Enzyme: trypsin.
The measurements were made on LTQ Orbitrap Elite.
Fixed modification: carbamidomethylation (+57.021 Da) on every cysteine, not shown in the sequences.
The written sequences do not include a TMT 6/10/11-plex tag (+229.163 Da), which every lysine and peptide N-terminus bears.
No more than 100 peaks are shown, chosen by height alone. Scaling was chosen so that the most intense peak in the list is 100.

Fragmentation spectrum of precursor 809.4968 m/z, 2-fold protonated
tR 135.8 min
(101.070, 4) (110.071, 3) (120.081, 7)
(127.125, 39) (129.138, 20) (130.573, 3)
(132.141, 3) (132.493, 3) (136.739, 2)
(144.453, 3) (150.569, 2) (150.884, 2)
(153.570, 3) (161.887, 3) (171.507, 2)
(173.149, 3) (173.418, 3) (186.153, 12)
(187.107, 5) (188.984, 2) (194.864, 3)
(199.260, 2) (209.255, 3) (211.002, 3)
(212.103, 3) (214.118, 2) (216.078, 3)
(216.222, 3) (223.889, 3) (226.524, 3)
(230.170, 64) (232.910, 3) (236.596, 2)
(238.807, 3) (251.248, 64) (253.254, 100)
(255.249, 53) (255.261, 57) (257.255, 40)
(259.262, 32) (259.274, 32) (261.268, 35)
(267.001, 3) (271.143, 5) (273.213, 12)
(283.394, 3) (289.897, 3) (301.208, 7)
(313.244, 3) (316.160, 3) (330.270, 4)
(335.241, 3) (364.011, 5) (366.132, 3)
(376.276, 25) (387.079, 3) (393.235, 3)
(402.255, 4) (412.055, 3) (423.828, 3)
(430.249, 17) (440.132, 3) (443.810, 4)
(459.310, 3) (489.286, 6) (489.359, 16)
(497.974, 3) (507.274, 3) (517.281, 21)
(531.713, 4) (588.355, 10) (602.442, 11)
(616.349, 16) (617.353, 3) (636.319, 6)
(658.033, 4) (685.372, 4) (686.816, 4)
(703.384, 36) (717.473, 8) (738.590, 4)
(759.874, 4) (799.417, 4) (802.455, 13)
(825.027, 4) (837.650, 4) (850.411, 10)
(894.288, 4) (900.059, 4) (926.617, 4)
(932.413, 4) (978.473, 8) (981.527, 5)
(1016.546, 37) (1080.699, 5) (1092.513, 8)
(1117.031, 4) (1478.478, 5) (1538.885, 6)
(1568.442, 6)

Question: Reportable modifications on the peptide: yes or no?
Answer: The answer is no.

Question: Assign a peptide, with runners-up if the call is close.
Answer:
1. AESVSVVDIIK: 0.99

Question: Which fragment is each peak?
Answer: 127.125 [tag reporter]; 129.138 [tag reporter]; 230.170 [whole tag]; 273.213 [a1]; 301.208 [b1]; 376.276 [y1]; 402.255 [a2]; 430.249 [b2]; 489.286 [a3]; 489.359 [y2]; 517.281 [b3]; 588.355 [a4]; 602.442 [y3]; 616.349 [b4]; 617.353 [b4 iso1]; 685.372 [b5-H2O]; 703.384 [b5]; 717.473 [y4]; 802.455 [b6]; 1016.546 [b8]